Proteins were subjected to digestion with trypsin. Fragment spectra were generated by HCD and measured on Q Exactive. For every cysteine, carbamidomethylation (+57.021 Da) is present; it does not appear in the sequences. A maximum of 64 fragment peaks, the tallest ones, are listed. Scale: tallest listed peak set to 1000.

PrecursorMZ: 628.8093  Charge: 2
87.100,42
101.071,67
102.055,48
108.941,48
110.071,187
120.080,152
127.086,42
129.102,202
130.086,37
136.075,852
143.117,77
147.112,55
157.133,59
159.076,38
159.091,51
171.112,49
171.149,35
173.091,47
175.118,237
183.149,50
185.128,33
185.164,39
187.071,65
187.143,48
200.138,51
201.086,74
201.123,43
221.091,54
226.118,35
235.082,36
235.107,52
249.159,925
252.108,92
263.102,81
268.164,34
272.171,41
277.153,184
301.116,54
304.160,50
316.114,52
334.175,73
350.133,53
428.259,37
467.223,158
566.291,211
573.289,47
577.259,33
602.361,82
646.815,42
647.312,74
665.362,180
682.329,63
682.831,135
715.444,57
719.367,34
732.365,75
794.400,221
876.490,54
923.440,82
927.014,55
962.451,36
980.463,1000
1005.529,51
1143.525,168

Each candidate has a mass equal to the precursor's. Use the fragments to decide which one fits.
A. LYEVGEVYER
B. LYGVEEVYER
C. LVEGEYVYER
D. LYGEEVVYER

D
Matches among the b and y ions: 7 for A, 9 for B, 5 for C and 11 for D.

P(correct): 0.99
Marked peaks:
- 102.06: immonium E
- 136.08: immonium Y
- 159.08: int GE-CO
- 175.12: y1+
- 187.07: int GE
- 221.09: int YG
- 249.16: a2+
- 277.15: b2+
- 304.16: y2+
- 316.11: int GEE
- 334.18: b3+
- 350.13: int YGE
- 467.22: y3+
- 566.29: y4+
- 665.36: y5+
- 794.40: y6+
- 923.44: y7+
- 962.45: y8-H2O+
- 980.46: y8+
- 1143.53: y9+